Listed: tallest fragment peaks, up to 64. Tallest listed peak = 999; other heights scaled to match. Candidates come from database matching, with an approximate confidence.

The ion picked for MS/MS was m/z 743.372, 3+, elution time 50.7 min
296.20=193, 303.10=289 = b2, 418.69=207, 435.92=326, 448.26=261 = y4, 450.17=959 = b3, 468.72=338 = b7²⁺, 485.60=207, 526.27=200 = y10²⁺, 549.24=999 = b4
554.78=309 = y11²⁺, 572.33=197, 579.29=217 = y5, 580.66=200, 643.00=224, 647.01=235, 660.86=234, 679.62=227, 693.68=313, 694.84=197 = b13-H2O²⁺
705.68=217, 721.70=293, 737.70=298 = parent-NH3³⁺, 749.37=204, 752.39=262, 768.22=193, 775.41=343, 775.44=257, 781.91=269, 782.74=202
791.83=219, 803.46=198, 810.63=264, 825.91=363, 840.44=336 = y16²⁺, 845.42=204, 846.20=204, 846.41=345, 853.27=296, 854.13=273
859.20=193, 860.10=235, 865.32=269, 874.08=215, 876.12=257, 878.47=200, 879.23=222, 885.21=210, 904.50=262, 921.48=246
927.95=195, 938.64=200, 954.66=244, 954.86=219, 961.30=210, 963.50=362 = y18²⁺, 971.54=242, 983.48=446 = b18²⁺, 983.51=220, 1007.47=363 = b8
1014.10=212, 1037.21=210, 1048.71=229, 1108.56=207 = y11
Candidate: [+42.0106]-MEFVMKQALGGATKDMGKML
Chance of being right: 99%
Could also be: nothing close
Modifications: acetylation on the N-terminus
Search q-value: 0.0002
Precursor neutral mass: 2227.094 Da

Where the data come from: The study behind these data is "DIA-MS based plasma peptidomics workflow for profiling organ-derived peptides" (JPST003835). The sample was prepared from Mus musculus. Sample details: material: cerebellum; extract: endogenous peptide extract. The experiment did not involve protease digestion of the sample. Instrument of acquisition: timsTOF HT.